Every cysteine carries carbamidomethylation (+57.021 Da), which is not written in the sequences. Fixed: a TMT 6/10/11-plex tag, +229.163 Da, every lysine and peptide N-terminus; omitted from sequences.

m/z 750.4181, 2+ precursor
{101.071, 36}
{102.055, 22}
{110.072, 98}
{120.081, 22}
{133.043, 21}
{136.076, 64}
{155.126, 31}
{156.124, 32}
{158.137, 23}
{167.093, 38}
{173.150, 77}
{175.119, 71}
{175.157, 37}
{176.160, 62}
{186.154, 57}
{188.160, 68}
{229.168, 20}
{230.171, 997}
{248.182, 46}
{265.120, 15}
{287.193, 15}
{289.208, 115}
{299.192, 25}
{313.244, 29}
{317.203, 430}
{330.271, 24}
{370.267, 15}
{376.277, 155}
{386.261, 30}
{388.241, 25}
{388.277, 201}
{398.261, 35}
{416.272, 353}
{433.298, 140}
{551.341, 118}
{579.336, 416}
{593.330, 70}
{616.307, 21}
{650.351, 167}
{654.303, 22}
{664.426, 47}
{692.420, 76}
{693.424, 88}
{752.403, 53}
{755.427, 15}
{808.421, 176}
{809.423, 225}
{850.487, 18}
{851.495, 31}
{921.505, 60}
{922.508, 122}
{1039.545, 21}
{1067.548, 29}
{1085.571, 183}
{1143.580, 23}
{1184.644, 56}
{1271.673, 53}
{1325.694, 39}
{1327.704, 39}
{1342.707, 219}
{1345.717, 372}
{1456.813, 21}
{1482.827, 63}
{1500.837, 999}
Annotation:
m/z 376.28: y1
m/z 433.30: y2
m/z 593.33: y3
m/z 650.35: y4
m/z 808.42: y6
m/z 921.51: y7
m/z 317.20: b1
m/z 416.27: b2
m/z 579.34: b3
m/z 692.42: b4
m/z 850.49: b6
m/z 1067.55: b8
m/z 398.26: b2-H2O
m/z 289.21: a1
m/z 388.28: a2
m/z 551.34: a3
m/z 664.43: a4
m/z 1039.55: a8
m/z 133.04: Imm-C(cam)
m/z 136.08: Imm-Y
m/z 230.17: tag ion
Putative peptide: SVYLGTGCGK 99%
Molecular formula: C60[13C]8H112N14[15N]2O19S
Calculated mass: 1498.8219 Da
Error: -0.2 ppm
Matched intensity: 51%
Bond coverage: 8 of 9
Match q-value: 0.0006
Order not shown by the fragments: G5-T6

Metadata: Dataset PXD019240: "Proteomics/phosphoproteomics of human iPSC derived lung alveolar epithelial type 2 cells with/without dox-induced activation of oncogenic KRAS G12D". Species of origin: Homo sapiens. Sample conditions: strain: iPSC line with NKX2-1 GFP and SFTPC tdTomato reporters; material: iPSC-derived alveolar epithelial type 2 cells; genotype: doxycycline-inducible KRAS G12D in AAVS1; extract: whole proteome; tmt mix: doxycycline vs vehicle. The digesting enzyme was trypsin. Data acquired on Q Exactive HF-X. Fragment m/z values are singly charged equivalents where a charge could be assigned, and as recorded otherwise.